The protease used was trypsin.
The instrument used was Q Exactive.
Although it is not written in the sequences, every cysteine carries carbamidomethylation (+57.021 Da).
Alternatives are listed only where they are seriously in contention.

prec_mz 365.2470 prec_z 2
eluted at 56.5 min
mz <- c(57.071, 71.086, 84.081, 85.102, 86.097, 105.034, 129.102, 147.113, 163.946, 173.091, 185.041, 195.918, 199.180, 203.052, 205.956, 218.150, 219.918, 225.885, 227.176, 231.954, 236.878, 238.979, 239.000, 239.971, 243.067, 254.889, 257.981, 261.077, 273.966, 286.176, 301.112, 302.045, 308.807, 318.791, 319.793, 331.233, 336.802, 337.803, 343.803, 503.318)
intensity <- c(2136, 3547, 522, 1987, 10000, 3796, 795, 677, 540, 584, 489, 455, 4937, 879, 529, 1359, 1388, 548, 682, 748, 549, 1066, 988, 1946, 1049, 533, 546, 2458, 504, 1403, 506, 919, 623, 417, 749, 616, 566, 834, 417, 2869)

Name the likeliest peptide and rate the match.
LITALAK - 90%

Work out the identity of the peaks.
86.097 imm. L/I, 199.180 a2, 503.318 y5, 286.176 internal ITA, 218.150 y2, 129.102 y1-H2O, 227.176 b2, 147.113 y1, 331.233 y3, 84.081 imm. K-NH3

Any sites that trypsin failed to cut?
Count: 0.

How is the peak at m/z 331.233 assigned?
Peak m/z 331.233 -> y3: the last 3 residues (LAK), charge 1+.

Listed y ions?
y1, y2, y3 and y5.

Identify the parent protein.
40S ribosomal protein S12 (Tc00.1047053503395.50, Q4CSL1, Trypanosoma cruzi), residues 76 to 82.